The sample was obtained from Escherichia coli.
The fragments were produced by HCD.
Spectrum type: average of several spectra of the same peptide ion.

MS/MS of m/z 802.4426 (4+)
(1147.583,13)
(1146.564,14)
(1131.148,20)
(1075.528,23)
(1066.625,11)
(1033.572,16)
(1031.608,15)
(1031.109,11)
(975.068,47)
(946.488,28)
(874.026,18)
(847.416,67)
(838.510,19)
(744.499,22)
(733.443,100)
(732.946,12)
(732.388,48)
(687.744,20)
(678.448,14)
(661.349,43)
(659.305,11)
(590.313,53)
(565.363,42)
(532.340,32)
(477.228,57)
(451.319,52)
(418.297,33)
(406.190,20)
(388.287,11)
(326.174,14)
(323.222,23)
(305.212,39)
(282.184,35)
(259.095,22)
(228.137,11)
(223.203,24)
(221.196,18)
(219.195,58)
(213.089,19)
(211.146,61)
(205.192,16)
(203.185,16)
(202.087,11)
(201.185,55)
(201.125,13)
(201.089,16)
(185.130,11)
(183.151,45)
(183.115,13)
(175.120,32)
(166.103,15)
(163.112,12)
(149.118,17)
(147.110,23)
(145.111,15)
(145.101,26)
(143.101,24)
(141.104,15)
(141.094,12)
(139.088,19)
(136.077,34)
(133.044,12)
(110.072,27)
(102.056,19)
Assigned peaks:
mz,ion
175.120,y1
406.190,y3
477.228,y4
590.313,y5
661.349,y6
732.388,y7
847.416,y8
946.488,y9
1075.528,y10
1146.564,y11
418.297,b1
532.340,b2
744.499,b4
1033.572,b6
733.443,b7²⁺
838.510,b9²⁺
874.026,b10²⁺
1031.109,b13²⁺
1066.625,b14²⁺
1131.148,b15²⁺
282.184,int(PLA)
102.056,immonium E
133.044,immonium C(cam)
305.212,intact tag
1031.608,b13²⁺+i
1147.583,y11+i
Possible identities:
#1 [iTRAQ8plex]-INVIC[Carbamidomethyl]EK[iTRAQ8plex]PLASNLAEVDAAIAC[Carbamidomethyl]AR - high
Modified residues: an iTRAQ 8-plex tag on the N-terminus, carbamidomethylation on C5, an iTRAQ 8-plex tag on K7 and carbamidomethylation on C22; Backbone bonds with an ion: 17 of 23; From protein: Uncharacterized oxidoreductase YgjR (ygjR, P42599); Taxon: Escherichia coli; Order not shown by the fragments: V3-I4, C5-E6, P8-L9, S11-L13, C22-A23